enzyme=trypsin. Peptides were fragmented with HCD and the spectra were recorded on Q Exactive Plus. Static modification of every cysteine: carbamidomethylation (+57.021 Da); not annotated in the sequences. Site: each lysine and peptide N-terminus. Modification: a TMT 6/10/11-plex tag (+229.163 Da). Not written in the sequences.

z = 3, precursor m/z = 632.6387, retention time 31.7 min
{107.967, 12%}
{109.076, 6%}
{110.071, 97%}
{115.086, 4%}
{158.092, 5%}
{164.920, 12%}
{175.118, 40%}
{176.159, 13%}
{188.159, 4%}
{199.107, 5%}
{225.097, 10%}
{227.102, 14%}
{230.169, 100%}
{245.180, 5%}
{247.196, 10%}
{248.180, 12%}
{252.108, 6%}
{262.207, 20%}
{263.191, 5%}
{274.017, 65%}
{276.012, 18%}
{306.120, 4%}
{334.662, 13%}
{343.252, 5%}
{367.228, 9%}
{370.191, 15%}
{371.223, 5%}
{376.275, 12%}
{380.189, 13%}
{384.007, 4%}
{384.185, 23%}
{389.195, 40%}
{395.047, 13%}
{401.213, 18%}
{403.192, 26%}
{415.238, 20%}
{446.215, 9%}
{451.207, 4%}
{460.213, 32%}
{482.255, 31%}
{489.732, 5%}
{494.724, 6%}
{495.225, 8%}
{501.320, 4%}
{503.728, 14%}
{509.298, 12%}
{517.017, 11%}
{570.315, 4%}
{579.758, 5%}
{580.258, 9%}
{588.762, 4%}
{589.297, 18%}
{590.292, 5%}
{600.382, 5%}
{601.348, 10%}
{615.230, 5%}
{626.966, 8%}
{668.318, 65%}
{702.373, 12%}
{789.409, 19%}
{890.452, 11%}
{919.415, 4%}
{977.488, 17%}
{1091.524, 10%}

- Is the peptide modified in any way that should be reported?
  No, nothing to report.

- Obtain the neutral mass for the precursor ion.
  Mass (neutral) 1894.894 Da, computed as (m/z − 1.00728) × 3.

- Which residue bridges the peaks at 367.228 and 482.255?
  The gap comes to 115.027. The residue that fits is aspartate (D), residue mass 115.027.

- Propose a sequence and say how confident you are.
  1. HDADHNSTSLSTPER, high, 99%

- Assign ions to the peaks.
  110.071 is immonium H, 158.092 is y1-NH3, 175.118 is y1, 199.107 is TP internal, 227.102 is PE internal, 230.169 is tag ion, 252.108 is HN internal, 334.662 is b4++, 367.228 is b1, 384.185 is y3-NH3, 401.213 is y3, 403.192 is b5++, 451.207 is b6-H2O++, 460.213 is b6++, 482.255 is b2, 494.724 is b7-H2O++, 503.728 is b7++, 588.762 is b9-H2O++, 589.297 is y5, 626.966 is precursor-NH3+++, 668.318 is b4, 702.373 is y6, 789.409 is y7, 890.452 is y8, 919.415 is b6, 977.488 is y9, 1091.524 is y10

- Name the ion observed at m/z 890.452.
  Ion: y8. m/z: 890.452. Corresponds to the last 8 residues (TSLSTPER), charge 1+.

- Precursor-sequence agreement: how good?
  The calculated m/z is 632.6397, so the error is -1.6 ppm.